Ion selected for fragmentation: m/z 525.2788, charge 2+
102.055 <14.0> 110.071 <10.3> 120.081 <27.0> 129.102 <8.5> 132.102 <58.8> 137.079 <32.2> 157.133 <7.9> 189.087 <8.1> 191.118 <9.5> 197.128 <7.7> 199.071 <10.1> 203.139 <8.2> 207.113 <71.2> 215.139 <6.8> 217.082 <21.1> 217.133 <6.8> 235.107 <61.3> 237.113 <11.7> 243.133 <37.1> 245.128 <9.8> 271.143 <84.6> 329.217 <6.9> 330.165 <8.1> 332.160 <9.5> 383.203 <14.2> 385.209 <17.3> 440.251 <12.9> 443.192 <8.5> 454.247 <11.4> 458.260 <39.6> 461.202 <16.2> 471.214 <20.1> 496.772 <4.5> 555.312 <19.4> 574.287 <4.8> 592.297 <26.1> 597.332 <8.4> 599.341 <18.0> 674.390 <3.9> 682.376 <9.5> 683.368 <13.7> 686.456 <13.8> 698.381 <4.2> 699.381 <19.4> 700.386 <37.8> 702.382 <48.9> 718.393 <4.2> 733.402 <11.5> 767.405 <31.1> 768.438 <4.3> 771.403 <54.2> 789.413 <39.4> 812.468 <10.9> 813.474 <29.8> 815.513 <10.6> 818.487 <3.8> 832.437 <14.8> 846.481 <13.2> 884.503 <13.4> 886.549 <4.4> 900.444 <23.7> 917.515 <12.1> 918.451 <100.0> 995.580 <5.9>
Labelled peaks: 102.055 [E immonium] | 120.081 [F immonium] | 132.102 [y1+] | 243.133 [y2-H2O+] | 329.217 [b3+] | 330.165 [y3-H2O+] | 332.160 [int. PFS] | 440.251 [b4-H2O+] | 458.260 [b4+] | 461.202 [int. EPFS] | 555.312 [b5+] | 574.287 [y5-H2O+] | 592.297 [y5+] | 674.390 [a6+] | 702.382 [b6+] | 771.403 [b7-H2O+] | 789.413 [b7+] | 900.444 [b8-H2O+] | 918.451 [b8+]
Assignment: KTVEPFSEL
Confidence in the match: confident, 99%
PTMs: none
Calculated mass: 1048.5441 Da
Mass error: -1.0 ppm
Matched intensity: 42%
Bonds covered: 6 of 8
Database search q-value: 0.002
Protein: Protein prune homolog 2 (PRUNE2, Q8WUY3)
Position in protein: 2658-2666
Organism: Homo sapiens
Observed mass: 1048.543 Da

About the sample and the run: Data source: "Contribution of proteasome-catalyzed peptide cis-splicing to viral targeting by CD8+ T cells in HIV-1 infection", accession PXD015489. The sample is from Homo sapiens. Sample details: strain: CD4.221 HLA-C*03:03 transfectant; material: B cell line cells; treatment: HIV-1 NL4-3 infection; extract: HLA class I-bound peptides (W6/32 immunoprecipitation). Peptides analyzed as is, no protease digest. Analysis was carried out on Orbitrap Fusion Lumos.